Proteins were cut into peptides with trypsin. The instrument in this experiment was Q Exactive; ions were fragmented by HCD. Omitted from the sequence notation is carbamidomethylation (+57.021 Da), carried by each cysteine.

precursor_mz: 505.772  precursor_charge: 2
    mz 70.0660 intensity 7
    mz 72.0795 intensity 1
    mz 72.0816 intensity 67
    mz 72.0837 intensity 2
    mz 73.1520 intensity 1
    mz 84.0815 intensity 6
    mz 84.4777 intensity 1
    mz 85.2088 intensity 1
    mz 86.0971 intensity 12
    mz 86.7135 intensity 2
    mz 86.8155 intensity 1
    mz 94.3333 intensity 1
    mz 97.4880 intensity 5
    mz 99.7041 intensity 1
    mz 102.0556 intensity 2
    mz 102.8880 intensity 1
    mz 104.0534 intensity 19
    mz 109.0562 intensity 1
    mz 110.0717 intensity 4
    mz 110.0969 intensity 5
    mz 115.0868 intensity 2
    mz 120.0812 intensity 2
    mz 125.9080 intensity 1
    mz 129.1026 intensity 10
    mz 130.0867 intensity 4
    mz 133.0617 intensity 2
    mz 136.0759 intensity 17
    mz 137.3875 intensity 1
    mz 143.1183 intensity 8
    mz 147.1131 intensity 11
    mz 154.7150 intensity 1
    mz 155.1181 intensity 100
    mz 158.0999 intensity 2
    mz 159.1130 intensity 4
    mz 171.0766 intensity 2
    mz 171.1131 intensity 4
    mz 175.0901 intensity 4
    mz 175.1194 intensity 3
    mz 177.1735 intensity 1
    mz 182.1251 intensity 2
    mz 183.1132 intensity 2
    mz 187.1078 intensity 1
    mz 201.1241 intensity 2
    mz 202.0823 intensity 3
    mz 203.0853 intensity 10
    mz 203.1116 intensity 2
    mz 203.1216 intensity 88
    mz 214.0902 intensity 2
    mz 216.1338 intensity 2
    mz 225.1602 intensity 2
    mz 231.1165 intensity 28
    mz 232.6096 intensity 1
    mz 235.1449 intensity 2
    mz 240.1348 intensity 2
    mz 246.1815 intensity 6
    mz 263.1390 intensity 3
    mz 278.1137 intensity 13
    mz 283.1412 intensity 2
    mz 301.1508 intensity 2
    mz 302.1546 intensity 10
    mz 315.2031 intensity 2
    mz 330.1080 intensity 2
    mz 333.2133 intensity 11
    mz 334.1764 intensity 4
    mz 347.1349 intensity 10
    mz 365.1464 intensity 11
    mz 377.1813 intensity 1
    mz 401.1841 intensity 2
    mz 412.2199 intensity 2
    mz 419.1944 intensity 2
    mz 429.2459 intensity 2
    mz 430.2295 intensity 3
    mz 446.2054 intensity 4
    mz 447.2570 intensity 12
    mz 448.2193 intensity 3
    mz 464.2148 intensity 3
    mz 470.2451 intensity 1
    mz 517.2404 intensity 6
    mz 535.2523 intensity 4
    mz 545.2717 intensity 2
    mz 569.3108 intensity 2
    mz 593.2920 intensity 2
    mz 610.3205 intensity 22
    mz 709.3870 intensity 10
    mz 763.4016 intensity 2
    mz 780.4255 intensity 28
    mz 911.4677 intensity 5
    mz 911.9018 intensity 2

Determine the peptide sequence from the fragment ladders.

With m/z 505.772 and charge 2+, the precursor has a neutral mass of 1009.529 Da.

y series from the C-terminal end, starting value H2O + H+ (19.018):
y1 147.1131: +128.0953 = K
y2 246.1815: +99.0684 = V
y3 333.2133: +87.0318 = S
y4 447.2570: +114.0437 = N
y5 610.3205: +163.0635 = Y
y6 709.3870: +99.0665 = V
y7 780.4255: +71.0385 = A
y8 911.4677: +131.0422 = M
Delta mass, final y ion to intact peptide (MH+): 99.07 = V

b series | from N-terminus | start H+ (1.007):
b2 231.1165: +230.1092 = a gap that fits E + T, or M + V (order open)
b3 302.1546: +71.0381 = A

VMAVYNSVK matches; calculated mass 1009.527 Da.

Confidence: 99%
Explained peaks: imm. V at 72.0816, imm. K-NH3 at 84.0815, imm. M at 104.0534, y1-H2O at 129.1026, y1-NH3 at 130.0867, imm. Y at 136.0759, internal AV-CO at 143.1183, y1 at 147.1131, internal SV-CO at 159.1130, internal AV at 171.1131, internal MA-CO at 175.0901, internal SV at 187.1078, internal NS at 202.0823, internal MA at 203.0853, a2 at 203.1216, b2 at 231.1165, internal VY-CO at 235.1449, y2 at 246.1815, internal VY at 263.1390, internal YN at 278.1137, internal NSV-H2O at 283.1412, internal NSV at 301.1508, b3 at 302.1546, y3-H2O at 315.2031, y3 at 333.2133, internal AVY at 334.1764, internal YNS-H2O at 347.1349, internal YNS at 365.1464, internal VYN at 377.1813, y4-H2O at 429.2459, y4-NH3 at 430.2295, y4 at 447.2570, internal AVYN at 448.2193, internal VYNS at 464.2148, y5-NH3 at 593.2920, y5 at 610.3205, y6 at 709.3870, y7-NH3 at 763.4016, y7 at 780.4255, y8 at 911.4677